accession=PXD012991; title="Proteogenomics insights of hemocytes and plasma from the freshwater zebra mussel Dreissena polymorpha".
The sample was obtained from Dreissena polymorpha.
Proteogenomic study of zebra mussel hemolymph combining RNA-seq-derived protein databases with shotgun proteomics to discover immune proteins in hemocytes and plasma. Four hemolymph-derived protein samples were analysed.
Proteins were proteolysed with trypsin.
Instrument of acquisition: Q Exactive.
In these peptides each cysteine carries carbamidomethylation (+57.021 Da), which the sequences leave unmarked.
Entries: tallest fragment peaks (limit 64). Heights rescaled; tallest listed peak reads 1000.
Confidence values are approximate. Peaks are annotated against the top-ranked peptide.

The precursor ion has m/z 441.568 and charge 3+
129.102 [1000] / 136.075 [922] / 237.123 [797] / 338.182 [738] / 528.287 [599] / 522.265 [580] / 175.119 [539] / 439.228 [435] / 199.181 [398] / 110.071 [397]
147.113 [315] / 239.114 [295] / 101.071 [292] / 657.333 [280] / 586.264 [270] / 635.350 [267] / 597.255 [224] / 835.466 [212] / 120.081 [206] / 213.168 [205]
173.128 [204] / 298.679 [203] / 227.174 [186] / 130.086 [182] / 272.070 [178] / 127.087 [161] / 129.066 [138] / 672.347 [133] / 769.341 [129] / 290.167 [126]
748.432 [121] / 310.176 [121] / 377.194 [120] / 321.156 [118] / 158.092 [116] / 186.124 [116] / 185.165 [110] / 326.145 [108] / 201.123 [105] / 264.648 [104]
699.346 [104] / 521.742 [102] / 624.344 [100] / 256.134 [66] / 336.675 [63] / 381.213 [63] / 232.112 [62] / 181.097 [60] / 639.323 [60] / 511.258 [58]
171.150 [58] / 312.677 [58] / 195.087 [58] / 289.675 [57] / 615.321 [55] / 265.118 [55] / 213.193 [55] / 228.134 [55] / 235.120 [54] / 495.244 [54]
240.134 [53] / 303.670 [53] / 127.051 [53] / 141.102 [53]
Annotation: y1 (175.119) | y2 (338.182) | y3 (439.228) | y4 (586.264) | y5 (699.346) | b2 (186.124) | b5 (511.258) | b5++ (256.134) | b6 (624.344) | b6++ (312.677) | y1-NH3 (158.092) | y2-NH3 (321.156) | y4-CH4SO (522.265) | y5-CH4SO (635.350) | y6-CH4SO (748.432) | y7-CH4SO (835.466) | b6-H2O++ (303.670) | THS internal (326.145) | imm. H (110.071) | imm. Y (136.075)
Best hit: GKTHSLLM(ox)TYR - high, 99%
Mods: oxidation on M8
Molecular formula: C57H95N17O17S
Calculated monoisotopic mass: 1321.6813 Da
Share of listed intensity explained: 41%
Cleavages seen: 7 of 10
Protein match: Integrin beta (DPMN_058430, A0A9D4C1R3)
Location: 107-117
Organism: Dreissena polymorpha
Residues the ladder does not order: G1-K2, T3-S5